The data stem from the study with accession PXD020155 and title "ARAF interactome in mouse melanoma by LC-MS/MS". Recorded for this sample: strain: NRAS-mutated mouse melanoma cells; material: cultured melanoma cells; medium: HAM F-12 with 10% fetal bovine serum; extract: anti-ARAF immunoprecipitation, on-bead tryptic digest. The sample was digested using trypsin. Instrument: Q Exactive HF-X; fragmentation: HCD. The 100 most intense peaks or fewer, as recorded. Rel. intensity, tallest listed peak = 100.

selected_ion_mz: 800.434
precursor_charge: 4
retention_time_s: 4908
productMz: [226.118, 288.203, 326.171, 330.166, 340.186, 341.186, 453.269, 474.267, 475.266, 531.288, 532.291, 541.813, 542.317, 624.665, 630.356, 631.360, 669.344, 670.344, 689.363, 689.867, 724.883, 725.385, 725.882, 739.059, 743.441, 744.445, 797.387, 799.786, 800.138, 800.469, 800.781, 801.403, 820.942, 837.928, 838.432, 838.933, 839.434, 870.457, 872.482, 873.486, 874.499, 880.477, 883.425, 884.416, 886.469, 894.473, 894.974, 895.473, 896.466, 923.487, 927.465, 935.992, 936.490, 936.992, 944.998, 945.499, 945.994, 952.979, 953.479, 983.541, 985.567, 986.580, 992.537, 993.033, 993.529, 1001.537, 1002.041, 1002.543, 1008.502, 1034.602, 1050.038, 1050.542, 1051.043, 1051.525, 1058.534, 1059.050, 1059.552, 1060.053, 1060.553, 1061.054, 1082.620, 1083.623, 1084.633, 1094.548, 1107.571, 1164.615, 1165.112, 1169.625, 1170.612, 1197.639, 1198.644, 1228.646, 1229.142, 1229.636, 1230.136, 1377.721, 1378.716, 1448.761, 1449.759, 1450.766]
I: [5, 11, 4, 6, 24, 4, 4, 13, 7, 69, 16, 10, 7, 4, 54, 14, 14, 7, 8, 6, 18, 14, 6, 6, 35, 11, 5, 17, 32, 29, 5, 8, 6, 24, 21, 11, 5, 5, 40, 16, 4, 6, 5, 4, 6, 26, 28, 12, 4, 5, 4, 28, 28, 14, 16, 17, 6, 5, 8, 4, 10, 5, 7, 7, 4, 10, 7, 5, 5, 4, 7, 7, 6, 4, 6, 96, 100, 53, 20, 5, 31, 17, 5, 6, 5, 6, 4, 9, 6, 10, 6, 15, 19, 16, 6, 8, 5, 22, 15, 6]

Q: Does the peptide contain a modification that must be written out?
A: No.

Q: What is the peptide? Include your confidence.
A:
1. VLNATVQRTADHAAPEITLDPLEIVGGEIR: 99%

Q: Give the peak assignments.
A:
* 288.203 = y2
* 326.171 = int(LDP)
* 330.166 = int(TLD)
* 340.186 = int(PEI)
* 341.186 = int(PEI)+i
* 453.269 = int(PLEI)
* 474.267 = y4
* 531.288 = y5
* 532.291 = y5+i
* 541.813 = y10^2
* 542.317 = y10^2+i
* 630.356 = y6
* 631.360 = y6+i
* 669.344 = int(PEITLD)
* 670.344 = int(PEITLD)+i
* 689.363 = b13^2
* 689.867 = b13^2+i
* 724.883 = b14^2
* 725.385 = b14^2+i
* 725.882 = b14^2+2i
* 743.441 = y7
* 744.445 = y7+i
* 837.928 = b16^2
* 838.432 = b16^2+i
* 838.933 = b16^2+2i
* 839.434 = b16^2+3i
* 872.482 = y8
* 873.486 = y8+i
* 894.473 = b17^2
* 894.974 = b17^2+i
* 895.473 = b17^2+2i
* 935.992 = b18-18^2
* 936.490 = b18-18^2+i
* 936.992 = b18-18^2+2i
* 944.998 = b18^2
* 945.499 = b18^2+i
* 945.994 = b18^2+2i
* 985.567 = y9
* 992.537 = b19-18^2
* 993.033 = b19-18^2+i
* 993.529 = b19-18^2+2i
* 1001.537 = b19^2
* 1002.041 = b19^2+i
* 1002.543 = b19^2+2i
* 1050.038 = b20-18^2
* 1050.542 = b20-18^2+i
* 1051.043 = b20-18^2+2i
* 1059.050 = b20^2
* 1059.552 = b20^2+i
* 1060.053 = b20^2+2i
* 1060.553 = b20^2+3i
* 1082.620 = y10
* 1083.623 = y10+i
* 1084.633 = y10+2i
* 1107.571 = b21^2
* 1169.625 = b11
* 1197.639 = y11
* 1198.644 = y11+i
* 1228.646 = b23^2
* 1229.142 = b23^2+i
* 1229.636 = b23^2+2i
* 1230.136 = b23^2+3i
* 1377.721 = b13
* 1378.716 = b13+i
* 1448.761 = b14
* 1449.759 = b14+i
* 1450.766 = b14+2i

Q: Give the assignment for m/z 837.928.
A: m/z 837.928 = b16^2; the first 16 residues (VLNATVQRTADHAAPE), charge 2+.

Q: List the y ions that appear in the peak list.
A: y2, y4, y5, y6, y7, y8, y9, y10 and y11.